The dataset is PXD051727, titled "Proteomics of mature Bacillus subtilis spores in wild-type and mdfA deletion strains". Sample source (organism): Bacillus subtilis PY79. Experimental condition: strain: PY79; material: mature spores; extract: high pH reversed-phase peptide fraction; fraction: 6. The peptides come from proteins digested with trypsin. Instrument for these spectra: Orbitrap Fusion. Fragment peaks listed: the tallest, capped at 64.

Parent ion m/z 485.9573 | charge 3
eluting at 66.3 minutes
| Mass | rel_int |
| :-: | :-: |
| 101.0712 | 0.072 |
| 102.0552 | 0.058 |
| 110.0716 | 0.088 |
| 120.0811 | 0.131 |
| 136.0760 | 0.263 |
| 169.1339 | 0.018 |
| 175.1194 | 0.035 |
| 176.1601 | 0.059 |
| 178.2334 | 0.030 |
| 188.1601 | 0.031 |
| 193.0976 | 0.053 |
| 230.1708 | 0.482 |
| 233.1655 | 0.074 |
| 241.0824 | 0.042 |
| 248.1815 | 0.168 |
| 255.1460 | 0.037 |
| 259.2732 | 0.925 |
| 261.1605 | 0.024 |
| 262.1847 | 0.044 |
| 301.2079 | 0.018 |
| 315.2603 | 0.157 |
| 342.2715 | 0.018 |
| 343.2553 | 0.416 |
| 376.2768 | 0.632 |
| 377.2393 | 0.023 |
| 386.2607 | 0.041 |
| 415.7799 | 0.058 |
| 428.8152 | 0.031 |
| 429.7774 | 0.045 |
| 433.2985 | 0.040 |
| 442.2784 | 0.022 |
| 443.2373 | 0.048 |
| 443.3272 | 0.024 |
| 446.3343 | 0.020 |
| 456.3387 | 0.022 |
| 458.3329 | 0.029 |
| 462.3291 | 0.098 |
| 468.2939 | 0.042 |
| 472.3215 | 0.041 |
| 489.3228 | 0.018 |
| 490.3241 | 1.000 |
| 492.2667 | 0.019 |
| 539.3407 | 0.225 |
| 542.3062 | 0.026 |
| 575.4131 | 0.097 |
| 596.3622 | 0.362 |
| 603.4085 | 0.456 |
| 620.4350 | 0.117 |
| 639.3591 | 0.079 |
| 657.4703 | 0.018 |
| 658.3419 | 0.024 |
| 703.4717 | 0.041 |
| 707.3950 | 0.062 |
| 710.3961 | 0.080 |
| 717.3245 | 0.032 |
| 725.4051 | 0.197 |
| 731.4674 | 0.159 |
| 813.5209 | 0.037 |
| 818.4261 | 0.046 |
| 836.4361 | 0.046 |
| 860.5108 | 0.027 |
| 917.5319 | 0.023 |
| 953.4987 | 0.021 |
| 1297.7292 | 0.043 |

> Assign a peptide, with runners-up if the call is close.
#1 (tmt)-IFLQEGYK(tmt) [high]

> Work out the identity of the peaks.
490.3241,b2
376.2768,y1
230.1708,whole tag
603.4085,b3
343.2553,b1
596.3622,y3
136.0760,imm. Y
539.3407,y2
725.4051,y4
731.4674,b4
315.2603,a1
120.0811,imm. F
462.3291,a2
575.4131,a3
233.1655,internal-FL-CO
101.0712,imm. Q
707.3950,y4-H2O
102.0552,imm. E
836.4361,y5-NH3
703.4717,a4
860.5108,b5
261.1605,internal-FL
917.5319,b6

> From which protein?
Polyketide synthase PksL (pksL, Q05470), residues 2964 to 2971.

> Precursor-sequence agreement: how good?
From the calculated m/z, 485.9586, an error of -2.6 ppm follows.

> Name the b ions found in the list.
b1, b2, b3, b4, b5 and b6.